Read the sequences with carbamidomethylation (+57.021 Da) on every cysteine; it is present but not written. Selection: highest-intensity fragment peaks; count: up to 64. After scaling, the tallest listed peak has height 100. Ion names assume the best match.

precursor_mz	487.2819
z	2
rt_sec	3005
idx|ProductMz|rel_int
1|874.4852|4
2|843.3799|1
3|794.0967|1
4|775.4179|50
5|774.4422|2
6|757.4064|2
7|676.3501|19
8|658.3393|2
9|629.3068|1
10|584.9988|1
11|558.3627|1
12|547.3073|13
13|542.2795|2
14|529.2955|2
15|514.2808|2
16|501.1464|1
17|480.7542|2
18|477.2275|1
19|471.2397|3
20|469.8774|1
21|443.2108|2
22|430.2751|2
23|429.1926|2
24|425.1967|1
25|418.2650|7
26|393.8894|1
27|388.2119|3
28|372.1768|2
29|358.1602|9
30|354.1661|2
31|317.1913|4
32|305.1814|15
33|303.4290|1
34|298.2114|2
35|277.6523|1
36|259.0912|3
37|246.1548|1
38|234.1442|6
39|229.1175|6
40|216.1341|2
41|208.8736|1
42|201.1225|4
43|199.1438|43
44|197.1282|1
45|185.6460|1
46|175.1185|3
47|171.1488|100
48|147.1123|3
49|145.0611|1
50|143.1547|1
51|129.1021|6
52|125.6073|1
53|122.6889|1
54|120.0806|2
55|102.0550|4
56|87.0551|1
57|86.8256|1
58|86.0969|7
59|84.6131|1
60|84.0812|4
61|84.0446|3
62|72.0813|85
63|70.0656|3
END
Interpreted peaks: 147.1123 [y1 +K], 234.1442 [y2 +S], 305.1814 [y3 +A], 418.2650 [y4 +I], 547.3073 [y5 +E], 676.3501 [y6 +E], 775.4179 [y7 +V], 388.2119 [y7++], 874.4852 [y8 +V], 199.1438 [b2 +VV], 298.2114 [b3 +V], 129.1021 [y1-H2O], 216.1341 [y2-H2O], 201.1225 [y4-NH3++], 529.2955 [y5-H2O], 658.3393 [y6-H2O], 757.4064 [y7-H2O], 171.1488 [a2], 229.1175 [VE internal], 259.0912 [EE internal], 354.1661 [EEI-H2O internal], 358.1602 [VEE internal], 372.1768 [EEI internal], 443.2108 [EEIA internal], 72.0813 [immonium V], 84.0446 [immonium E-H2O], 84.0812 [immonium K-NH3], 86.0969 [immonium L/I], 102.0550 [immonium E]
Peptide: VVVEEIASK, 0.99
Elemental formula: C43H76N10O15
Mass error: +0.1 ppm
From protein: Large ribosomal subunit protein uL10 (rplJ, A0ABM5M3K1)
Organism: Bacillus atrophaeus

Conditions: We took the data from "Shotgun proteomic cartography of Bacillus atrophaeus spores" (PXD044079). Organism of origin: Bacillus atrophaeus ATCC 9372. The sample: strain: ATCC 9372; material: spores; extract: SDS-PAGE single band, trypsin digest. The proteins had been digested by trypsin. Tandem mass spectra were obtained on Q Exactive HF.